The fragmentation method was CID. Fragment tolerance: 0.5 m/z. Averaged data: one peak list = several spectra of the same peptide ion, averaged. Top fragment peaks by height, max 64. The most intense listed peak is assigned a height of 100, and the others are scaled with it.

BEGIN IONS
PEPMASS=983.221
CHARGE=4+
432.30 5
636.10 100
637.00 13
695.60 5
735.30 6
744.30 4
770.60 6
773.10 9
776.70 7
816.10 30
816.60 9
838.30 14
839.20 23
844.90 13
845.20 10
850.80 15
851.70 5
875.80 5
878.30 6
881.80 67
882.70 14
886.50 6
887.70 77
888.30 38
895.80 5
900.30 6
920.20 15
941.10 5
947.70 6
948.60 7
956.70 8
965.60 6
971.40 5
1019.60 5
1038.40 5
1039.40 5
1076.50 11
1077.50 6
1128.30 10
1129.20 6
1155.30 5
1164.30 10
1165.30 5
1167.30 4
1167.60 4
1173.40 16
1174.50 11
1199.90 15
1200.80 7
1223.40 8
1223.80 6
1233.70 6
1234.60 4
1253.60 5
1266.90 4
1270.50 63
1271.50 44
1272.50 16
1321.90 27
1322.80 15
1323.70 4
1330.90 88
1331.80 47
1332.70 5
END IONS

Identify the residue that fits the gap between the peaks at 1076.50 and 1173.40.
Difference 96.90, in line with proline (P) (residue mass 97.05).

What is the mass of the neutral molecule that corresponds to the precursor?
Applying (m/z − 1.00728) × 4 yields 3928.855 Da.

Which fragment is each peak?
432.30 = y4; 1076.50 = y10; 1173.40 = y11 +P; 1270.50 = y12 +P; 636.10 = y12²⁺; 1128.30 = y20²⁺; 1199.90 = y33³⁺; 839.20 = b8; 838.30 = b16²⁺; 888.30 = b17²⁺ +V; 956.70 = b18²⁺ +H; 816.10 = b22³⁺; 844.90 = b23³⁺ +S; 1330.90 = b24²⁺ +Q; 1321.90 = b24-H2O²⁺ or b24-NH3²⁺; 1077.50 = y10 M+1; 1174.50 = y11 M+1; 1271.50 = y12 M+1

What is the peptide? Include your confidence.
{"VAYPHSIAQVHWGGGDVHYQLESQPPGPFEVDAEGR": 0.99}

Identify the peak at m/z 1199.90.
The annotation at m/z 1199.90 is y33³⁺, which stands for the last 33 residues (PHSIAQVHWGGGDVHYQLESQPPGPFEVDAEGR), charge 3+.

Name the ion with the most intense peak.
m/z 636.10 corresponds to y12²⁺, i.e. the last 12 residues (PPGPFEVDAEGR), charge 2+.

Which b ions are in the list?
b8, b16, b17, b18, b22, b23 and b24.

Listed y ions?
y4, y10, y11, y12, y20 and y33.